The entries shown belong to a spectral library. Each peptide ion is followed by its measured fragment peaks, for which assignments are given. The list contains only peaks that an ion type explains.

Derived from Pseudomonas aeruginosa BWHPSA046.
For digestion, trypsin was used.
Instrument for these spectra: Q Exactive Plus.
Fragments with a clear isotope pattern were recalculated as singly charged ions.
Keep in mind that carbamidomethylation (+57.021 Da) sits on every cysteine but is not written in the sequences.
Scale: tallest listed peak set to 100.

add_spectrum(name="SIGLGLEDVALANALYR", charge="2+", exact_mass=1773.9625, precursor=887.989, mz=[136.0765,173.1285,175.1190,201.1231,228.1360,258.1447,707.3895,820.4666,891.5107,990.5795,1105.5956,1234.6421,1347.7247,1404.7456], intensity=[14.9,24.6,28.3,11.9,14.1,40.2,29.2,32.7,100.0,12.5,37.9,80.8,24.1,79.1], ann=["imm Y","a2","y1","b2","internal-GLG","b3","y6","y7","y8","y9","y10","y11","y12","y13"])
Match confidence: 99%

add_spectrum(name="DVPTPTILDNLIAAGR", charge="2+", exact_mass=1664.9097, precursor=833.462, mz=[171.1125,175.1183,181.0966,187.1084,199.1075,228.1333,232.1401,294.1811,303.1772,312.1577,312.1925,374.2155,397.2104,487.2989,714.4250,829.4504,942.5390,1055.6213,1156.6755,1253.7213,1354.7728,1451.8224], intensity=[10.4,1.6,3.2,5.5,14.4,3.2,2.6,2.6,2.7,1.4,3.9,5.9,2.0,4.4,5.7,17.4,25.1,11.6,5.1,100.0,3.6,7.9], ann=["internal-PT-CO","y1","internal-PT-H2O","a2","internal-PT","internal-NL","y2","internal-PTI-H2O","y3","b3","internal-PTI","y4","internal-PTPT","y5","y7","y8","y9","y10","y11","y12","y13","y14"])
Match confidence: 99%